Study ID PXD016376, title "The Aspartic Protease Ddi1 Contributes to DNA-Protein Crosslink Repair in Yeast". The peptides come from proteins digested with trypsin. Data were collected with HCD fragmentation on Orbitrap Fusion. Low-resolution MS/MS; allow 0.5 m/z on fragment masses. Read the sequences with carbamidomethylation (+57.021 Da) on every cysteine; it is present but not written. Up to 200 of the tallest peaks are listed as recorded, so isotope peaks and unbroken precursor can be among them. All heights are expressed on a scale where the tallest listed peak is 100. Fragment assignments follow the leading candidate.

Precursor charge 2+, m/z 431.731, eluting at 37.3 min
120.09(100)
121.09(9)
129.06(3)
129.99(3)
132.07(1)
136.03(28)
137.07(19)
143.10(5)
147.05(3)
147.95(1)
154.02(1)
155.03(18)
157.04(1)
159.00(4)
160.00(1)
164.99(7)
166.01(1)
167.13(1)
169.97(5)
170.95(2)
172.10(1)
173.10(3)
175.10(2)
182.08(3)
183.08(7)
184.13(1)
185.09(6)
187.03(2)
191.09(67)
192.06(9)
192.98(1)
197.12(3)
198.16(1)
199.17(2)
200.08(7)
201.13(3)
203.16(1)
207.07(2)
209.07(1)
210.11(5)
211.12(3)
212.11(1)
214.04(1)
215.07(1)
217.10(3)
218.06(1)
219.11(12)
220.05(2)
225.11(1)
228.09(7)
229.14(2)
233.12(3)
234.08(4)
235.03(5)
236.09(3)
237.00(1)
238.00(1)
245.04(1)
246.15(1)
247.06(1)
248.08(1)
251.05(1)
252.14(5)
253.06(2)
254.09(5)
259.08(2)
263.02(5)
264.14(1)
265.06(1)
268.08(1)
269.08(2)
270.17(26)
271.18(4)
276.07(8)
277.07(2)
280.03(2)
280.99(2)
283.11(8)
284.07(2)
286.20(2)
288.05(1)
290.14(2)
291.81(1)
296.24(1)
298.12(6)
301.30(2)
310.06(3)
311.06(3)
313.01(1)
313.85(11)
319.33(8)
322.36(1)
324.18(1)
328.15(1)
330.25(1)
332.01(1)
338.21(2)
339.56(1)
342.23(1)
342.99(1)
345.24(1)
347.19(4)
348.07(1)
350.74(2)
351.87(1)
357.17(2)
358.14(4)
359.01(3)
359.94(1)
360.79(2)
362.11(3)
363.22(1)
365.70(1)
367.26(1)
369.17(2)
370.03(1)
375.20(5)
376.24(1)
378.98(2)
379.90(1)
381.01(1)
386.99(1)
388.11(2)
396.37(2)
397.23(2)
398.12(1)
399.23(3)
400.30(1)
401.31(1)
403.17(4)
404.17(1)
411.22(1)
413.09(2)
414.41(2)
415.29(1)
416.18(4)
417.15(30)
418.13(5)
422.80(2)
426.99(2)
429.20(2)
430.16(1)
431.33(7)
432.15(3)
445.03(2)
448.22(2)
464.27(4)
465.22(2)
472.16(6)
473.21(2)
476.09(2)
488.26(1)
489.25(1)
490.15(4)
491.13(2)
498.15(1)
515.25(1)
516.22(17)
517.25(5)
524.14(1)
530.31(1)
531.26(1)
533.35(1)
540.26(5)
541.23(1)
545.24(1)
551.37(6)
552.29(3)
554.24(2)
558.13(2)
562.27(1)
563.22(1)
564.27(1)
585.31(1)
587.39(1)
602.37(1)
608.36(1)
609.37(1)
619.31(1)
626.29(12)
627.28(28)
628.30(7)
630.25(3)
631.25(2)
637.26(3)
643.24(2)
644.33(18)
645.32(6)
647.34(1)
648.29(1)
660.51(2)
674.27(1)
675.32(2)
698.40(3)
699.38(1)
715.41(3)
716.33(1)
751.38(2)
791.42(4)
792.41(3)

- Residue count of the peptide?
  Residue count: 7.

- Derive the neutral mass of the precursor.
  861.447 Da, obtained as 2 × (m/z − 1.00728).

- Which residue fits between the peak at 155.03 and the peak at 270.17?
  The residue mass of aspartate (D) is 115.03, which matches the gap of 115.14.

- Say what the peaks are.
  - y1 +K[Label:13C(6)15N(2)], 155.03
- y2 +D, 270.17
- y3 +F, 417.15
- y4 +V, 516.22
- y5 +Q, 644.33
- y6 +F, 791.42
- b2 +AF, 219.11
- b3 +Q, 347.19
- y2-H2O, 252.14
- y5-H2O, 626.29
- y5-NH3, 627.28
- y5-H2O++, 313.85
- b4-NH3, 429.20
- a2, 191.09
- Imm-F, 120.09
- y3 isotope, 418.13
- y4 isotope, 517.25
- y5-NH3 isotope, 628.30
- y5 isotope, 645.32

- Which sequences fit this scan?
  - AFQVFDK[Label:13C(6)15N(2)] | firm

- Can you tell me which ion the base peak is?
  It is Imm-F at m/z 120.09: the immonium ion of phenylalanine.

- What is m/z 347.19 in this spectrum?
  m/z 347.19 is due to b3, that is, the first 3 residues (AFQ), charge 1+.